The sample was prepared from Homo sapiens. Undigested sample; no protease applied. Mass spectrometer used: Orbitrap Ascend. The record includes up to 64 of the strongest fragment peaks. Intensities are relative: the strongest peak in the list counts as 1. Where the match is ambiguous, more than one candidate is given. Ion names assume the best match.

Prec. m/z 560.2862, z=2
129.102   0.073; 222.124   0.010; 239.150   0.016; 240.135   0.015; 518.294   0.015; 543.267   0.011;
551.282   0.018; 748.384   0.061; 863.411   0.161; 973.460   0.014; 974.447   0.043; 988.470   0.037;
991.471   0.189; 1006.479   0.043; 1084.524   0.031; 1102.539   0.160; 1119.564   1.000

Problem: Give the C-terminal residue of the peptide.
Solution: That is leucine or isoleucine (L/I).

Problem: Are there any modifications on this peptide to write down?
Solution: Negative.

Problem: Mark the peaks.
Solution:
y4	518.294
y6 +TE	748.384
y7 +D	863.411
y8 +Q	991.471
b8	988.470
y8-H2O	973.460
y8-NH3	974.447
b2-H2O	239.150
b2-NH3	240.135
prec-H2O^2	551.282
prec	1119.564

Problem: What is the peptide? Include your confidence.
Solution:
1. KQDTERETL [99%]

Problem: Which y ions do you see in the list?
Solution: y4, y6, y7 and y8.